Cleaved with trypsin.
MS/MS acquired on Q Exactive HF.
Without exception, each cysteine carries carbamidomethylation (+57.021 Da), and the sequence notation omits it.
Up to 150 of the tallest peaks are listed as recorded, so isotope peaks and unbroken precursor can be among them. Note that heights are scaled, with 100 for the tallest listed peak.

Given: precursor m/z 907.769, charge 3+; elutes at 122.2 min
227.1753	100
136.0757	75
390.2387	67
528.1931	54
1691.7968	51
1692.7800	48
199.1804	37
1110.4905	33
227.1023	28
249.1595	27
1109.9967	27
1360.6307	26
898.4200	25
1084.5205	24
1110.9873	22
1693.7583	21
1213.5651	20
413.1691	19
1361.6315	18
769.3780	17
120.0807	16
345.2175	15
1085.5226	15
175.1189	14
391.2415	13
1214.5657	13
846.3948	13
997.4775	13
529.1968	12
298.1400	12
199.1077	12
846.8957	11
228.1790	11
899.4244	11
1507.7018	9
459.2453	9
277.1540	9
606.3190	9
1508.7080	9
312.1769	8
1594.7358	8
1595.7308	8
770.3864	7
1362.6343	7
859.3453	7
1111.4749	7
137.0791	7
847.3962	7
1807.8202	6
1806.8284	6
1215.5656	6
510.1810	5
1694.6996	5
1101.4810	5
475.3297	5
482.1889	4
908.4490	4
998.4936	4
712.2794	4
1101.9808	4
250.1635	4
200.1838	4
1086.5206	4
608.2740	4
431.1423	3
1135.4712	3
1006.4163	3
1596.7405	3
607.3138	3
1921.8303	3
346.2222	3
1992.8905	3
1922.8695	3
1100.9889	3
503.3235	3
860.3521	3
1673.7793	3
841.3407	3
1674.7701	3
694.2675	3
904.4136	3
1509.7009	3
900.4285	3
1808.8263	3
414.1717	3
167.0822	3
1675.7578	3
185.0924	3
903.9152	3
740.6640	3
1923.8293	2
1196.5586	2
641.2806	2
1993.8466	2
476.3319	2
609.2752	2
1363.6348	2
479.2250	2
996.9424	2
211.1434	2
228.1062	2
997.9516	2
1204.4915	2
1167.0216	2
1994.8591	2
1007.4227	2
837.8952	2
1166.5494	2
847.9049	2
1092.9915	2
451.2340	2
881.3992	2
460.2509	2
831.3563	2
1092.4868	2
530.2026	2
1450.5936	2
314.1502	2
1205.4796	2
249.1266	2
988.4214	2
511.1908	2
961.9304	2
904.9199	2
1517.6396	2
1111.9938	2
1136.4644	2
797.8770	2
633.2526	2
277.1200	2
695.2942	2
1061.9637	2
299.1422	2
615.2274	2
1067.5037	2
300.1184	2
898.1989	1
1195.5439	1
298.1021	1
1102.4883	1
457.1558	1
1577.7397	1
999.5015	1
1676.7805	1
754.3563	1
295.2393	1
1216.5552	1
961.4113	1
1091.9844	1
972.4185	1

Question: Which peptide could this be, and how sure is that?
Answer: LLYIPDAEDPSFFESVEYFFHR
Posterior probability: 0.99
Other candidates: none close

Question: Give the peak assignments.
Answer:
175.1189 y1+
312.1769 y2+
459.2453 y3+
606.3190 y4+
769.3780 y5+
898.4200 y6+
997.4775 y7+
1084.5205 y8+
1213.5651 y9+
1360.6307 y10+
1507.7018 y11+
754.3563 y11++
1594.7358 y12+
797.8770 y12++
1691.7968 y13+
846.3948 y13++
1806.8284 y14+
903.9152 y14++
1109.9967 y18++
1166.5494 y19++
227.1753 b2+
390.2387 b3+
503.3235 b4+
881.3992 y6-NH3+
1067.5037 y8-NH3+
1195.5439 y9-H2O+
1673.7793 y13-H2O+
837.8952 y13-NH3++
1100.9889 y18-H2O++
1101.4810 y18-NH3++
199.1804 a2+
475.3297 a4+
167.0822 PS-H2O internal
185.0924 PS internal
211.1434 IP internal
249.1595 LY-CO internal
277.1200 FE internal
277.1540 LY internal
300.1184 DPS internal
413.1691 PDAE internal
431.1423 DAED internal
528.1931 PDAED internal
608.2740 PSFFE internal
120.0807 F immonium
136.0757 Y immonium
137.0791 Y immonium isotope
200.1838 a2+ isotope
228.1790 b2+ isotope
250.1635 LY-CO internal isotope
391.2415 b3+ isotope
414.1717 PDAE internal isotope
460.2509 y3+ isotope
476.3319 a4+ isotope
529.1968 PDAED internal isotope
530.2026 PDAED internal 2nd isotope
609.2752 PSFFE internal isotope
770.3864 y5+ isotope
846.8957 y13++ isotope
847.3962 y13++ 2nd isotope
847.9049 y13++ 3rd isotope
899.4244 y6+ isotope
900.4285 y6+ 2nd isotope
904.4136 y14++ isotope
904.9199 y14++ 2nd isotope
1085.5226 y8+ isotope
1086.5206 y8+ 2nd isotope
1101.9808 y18-NH3++ isotope
1102.4883 y18-NH3++ 2nd isotope
1110.4905 y18++ isotope
1110.9873 y18++ 2nd isotope
1214.5657 y9+ isotope
1215.5656 y9+ 2nd isotope
1361.6315 y10+ isotope
1362.6343 y10+ 2nd isotope
1363.6348 y10+ 3rd isotope
1508.7080 y11+ isotope
1509.7009 y11+ 2nd isotope
1595.7308 y12+ isotope
1596.7405 y12+ 2nd isotope
1674.7701 y13-H2O+ isotope
1807.8202 y14+ isotope
1808.8263 y14+ 2nd isotope